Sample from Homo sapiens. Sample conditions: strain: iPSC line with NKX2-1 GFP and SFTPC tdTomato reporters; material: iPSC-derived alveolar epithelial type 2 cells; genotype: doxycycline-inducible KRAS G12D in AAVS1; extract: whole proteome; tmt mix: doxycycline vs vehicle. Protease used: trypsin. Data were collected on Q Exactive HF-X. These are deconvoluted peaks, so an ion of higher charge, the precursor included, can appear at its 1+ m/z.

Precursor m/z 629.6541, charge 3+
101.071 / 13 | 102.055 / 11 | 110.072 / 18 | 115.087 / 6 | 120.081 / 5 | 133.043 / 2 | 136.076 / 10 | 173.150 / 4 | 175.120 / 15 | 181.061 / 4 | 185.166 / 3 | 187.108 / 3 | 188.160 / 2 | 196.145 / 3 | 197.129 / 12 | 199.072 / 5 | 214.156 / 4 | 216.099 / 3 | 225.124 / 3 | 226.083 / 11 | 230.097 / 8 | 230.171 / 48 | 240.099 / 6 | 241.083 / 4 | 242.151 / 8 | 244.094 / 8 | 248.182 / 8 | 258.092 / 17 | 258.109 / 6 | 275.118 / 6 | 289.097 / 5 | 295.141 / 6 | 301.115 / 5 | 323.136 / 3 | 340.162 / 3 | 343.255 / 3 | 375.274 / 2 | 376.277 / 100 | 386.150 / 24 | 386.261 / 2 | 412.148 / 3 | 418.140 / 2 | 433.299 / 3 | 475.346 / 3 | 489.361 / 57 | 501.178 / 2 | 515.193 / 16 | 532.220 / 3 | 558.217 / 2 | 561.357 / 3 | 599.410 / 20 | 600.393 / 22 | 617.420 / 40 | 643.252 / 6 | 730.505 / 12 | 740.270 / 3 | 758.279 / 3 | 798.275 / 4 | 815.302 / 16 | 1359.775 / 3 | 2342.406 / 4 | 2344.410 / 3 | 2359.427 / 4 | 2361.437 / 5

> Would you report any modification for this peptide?
Yes, record carbamidomethylation on C4 and a TMT 6/10/11-plex tag on K14.

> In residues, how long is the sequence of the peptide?
Number of residues: 14.

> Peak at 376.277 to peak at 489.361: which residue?
They sit 113.084 apart, and that matches leucine or isoleucine (L/I) (residue mass 113.084).

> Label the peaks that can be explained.
376.277 -> y(1), 489.361 -> y(2), 230.171 -> whole tag, 617.420 -> y(3), 386.150 -> PC[Carbamidomethyl]Q internal, 600.393 -> y(3)-17, 599.410 -> y(3)-18, 258.092 -> PC[Carbamidomethyl] internal, 515.193 -> PC[Carbamidomethyl]QE internal, 101.071 -> imm Q, 730.505 -> y(4), 102.055 -> a(1), 226.083 -> b(2)-18, 242.151 -> IQ internal, 244.094 -> b(2), 230.097 -> PC[Carbamidomethyl]-28 internal, 643.252 -> PC[Carbamidomethyl]QEQ internal, 240.099 -> QE-18 internal, 258.109 -> QE internal, 301.115 -> QGD internal, 289.097 -> C[Carbamidomethyl]Q internal, 214.156 -> IQ-28 internal, 323.136 -> b(3)-18, 216.099 -> a(2), 740.270 -> b(6)-18, 758.279 -> b(6), 133.043 -> imm C(cam), 418.140 -> C[Carbamidomethyl]QE internal, 501.178 -> b(4)

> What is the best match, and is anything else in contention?
ENPC[Carbamidomethyl]QEQGDVIQIK[TMT6plex]
Probability: 98%
Other contenders: none found

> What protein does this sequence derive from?
Negative elongation factor A (NELFA, Q9H3P2), residues 468 to 481.

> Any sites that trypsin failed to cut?
Zero.

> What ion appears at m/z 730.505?
Ion y(4) is the peak at m/z 730.505: the last 4 residues (IQIK), charge 1+.

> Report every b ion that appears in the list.
b2, b4 and b6.